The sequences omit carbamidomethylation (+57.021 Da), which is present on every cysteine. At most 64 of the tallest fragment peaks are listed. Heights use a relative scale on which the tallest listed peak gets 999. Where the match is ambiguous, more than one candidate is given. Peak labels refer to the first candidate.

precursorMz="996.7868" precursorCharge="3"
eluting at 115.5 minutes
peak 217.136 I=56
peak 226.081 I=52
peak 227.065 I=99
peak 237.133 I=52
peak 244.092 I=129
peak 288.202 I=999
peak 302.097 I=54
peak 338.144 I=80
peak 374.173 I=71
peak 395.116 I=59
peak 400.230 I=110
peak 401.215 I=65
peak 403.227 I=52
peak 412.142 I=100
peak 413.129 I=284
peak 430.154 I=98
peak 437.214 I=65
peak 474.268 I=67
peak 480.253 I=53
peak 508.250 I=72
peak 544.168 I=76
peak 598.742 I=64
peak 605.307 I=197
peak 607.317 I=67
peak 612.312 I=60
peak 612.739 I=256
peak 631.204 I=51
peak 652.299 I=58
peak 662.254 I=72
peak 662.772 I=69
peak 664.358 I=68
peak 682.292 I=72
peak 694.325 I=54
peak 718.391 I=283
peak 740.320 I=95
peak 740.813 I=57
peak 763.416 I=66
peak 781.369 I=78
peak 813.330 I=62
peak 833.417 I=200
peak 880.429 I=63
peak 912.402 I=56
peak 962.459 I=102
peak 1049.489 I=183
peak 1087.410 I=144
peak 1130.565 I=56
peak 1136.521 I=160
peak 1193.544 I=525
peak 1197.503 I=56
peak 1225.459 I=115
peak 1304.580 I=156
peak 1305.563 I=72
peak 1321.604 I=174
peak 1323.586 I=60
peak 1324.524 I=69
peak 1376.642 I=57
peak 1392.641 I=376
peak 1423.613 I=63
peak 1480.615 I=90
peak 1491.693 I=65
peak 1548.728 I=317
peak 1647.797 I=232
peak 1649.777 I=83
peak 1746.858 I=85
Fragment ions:
ion	m/z
b2-H2O	226.081
b2-NH3	227.065
int HV	237.133
b2	244.092
y2	288.202
int DGE	302.097
int AEH	338.144
y3	403.227
b4-H2O	412.142
b4-NH3	413.129
b4	430.154
int AEHV	437.214
y4	474.268
b5-NH3	544.168
y5	605.307
b11-H2O²⁺	612.739
b6-NH3	631.204
y12-H2O²⁺	652.299
b12-NH3²⁺	662.772
y6	718.391
b14-H2O²⁺	740.320
b14-NH3²⁺	740.813
y7	833.417
y8	962.459
y9	1049.489
b10-H2O	1087.410
y10	1136.521
y11	1193.544
b11-NH3	1225.459
y12-NH3	1304.580
y12	1321.604
b12-NH3	1324.524
y13	1392.641
b14-NH3	1480.615
y15	1548.728
y16	1647.797
y17	1746.858
Sequence: QDGEMSWAAEHVVGVAQGSSEDIMADLR
P(correct): 0.99
Lower-ranked matches: -
Modifications: none; Molecular formula: C124H194N36O46S2; Bonds covered: 17 of 27; Observed mass: 2987.339 Da; Order not fixed by the main ion series: Q1-D2, G3-E4, M5-H11, G14-V15, L27-R28

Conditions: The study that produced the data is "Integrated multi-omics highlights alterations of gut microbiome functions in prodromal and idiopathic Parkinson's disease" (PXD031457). Conditions of this sample: organism: human gut metagenome; material: feces. The digesting enzyme was trypsin. Note that the instrument was Q Exactive HF.